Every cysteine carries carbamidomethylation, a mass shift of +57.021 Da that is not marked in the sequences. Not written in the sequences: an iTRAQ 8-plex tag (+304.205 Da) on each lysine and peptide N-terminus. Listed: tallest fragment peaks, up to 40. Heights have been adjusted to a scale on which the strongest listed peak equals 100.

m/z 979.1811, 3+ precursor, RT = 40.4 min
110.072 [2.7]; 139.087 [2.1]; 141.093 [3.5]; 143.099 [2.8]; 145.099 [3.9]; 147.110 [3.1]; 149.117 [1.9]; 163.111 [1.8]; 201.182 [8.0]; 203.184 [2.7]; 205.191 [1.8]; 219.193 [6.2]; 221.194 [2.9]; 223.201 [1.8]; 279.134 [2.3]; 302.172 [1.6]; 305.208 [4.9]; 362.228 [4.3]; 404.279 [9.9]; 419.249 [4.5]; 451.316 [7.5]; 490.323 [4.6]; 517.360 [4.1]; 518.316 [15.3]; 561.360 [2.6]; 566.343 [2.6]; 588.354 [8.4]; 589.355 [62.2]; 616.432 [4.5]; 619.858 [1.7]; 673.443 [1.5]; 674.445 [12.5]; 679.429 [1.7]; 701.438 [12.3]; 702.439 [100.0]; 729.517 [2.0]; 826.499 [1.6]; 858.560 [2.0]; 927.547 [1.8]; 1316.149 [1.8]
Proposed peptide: VLVLEQHDQAGGCCHTFIDK
How sure: probable, 90%
Runners-up: -
Modifications: only the fixed ones
Calculated monoisotopic mass: 2934.4942 Da
Precursor mass error: +9.3 ppm
Share of listed intensity explained: 13%
Source protein: All-trans-retinol 13,14-reductase (C7M84_025350, A0A3R7MH19)
Species: Penaeus vannamei
Neutral mass: 2934.521 Da
Stretches of unproven order: Q6-D8, Q9-H15
Fragment matches:
- 404.279: b1
- 451.316: y1
- 616.432: b3
- 517.360: b2
- 110.072: Imm-H
- 566.343: y2
- 729.517: b4
- 858.560: b5
- 927.547: y5
- 619.858: b8++
- 679.429: y3
- 826.499: y4

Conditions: Sampled organism(s): Penaeus vannamei. Shrimp (Penaeus vannamei) were injected with dsRNA against interferon regulatory factor (PvIRF) or control EGFP dsRNA, then infected with white spot syndrome virus 12 h later. Hepatopancreas was collected 12 h after infection, pooled into three subgroups per group, and profiled by iTRAQ quantitative proteomics. Protease used: trypsin. The mass spectrometer used for acquisition was Q Exactive HF.